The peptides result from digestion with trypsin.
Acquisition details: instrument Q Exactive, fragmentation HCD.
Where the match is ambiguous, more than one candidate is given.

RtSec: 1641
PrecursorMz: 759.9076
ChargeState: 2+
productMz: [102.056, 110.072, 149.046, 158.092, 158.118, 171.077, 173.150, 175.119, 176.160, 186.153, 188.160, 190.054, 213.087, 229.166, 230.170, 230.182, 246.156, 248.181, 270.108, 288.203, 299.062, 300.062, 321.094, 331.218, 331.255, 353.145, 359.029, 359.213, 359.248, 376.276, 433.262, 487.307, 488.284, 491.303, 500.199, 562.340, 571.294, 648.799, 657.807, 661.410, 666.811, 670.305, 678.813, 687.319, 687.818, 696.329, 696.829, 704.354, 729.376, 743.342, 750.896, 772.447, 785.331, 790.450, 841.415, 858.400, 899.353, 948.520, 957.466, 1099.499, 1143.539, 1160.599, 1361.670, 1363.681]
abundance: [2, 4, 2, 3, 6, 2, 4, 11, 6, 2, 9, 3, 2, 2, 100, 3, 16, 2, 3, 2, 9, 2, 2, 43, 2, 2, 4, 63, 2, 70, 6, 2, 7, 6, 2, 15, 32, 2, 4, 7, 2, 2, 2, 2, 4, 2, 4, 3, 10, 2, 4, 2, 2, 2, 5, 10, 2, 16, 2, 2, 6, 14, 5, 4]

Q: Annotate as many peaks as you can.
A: y1 = 376.276, y2 = 491.303, y3 = 562.340, y4 = 661.410, y5 = 790.450, y7 = 948.520, y9 = 1160.599, b1 = 359.213, b3 = 571.294, b6 = 858.400, b7 = 957.466, b9 = 1143.539, y1-NH3 = 359.248, y5-H2O = 772.447, a1 = 331.218, prec-H2O++ = 750.896, int(PD) = 213.087, int(PDG) = 270.108, int(PDGTE) = 500.199, Imm-E = 102.056, cleaved tag = 230.170

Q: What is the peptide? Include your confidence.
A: [TMT6plex]-EPDGTEVADK[TMT6plex]
Conf.: 99%

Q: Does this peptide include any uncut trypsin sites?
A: Missed sites: 0.

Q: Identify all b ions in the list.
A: b1, b3, b6, b7 and b9.

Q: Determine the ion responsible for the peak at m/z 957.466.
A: m/z: 957.466 | Ion: b7 | Description: the first 7 residues (EPDGTEV), charge 1+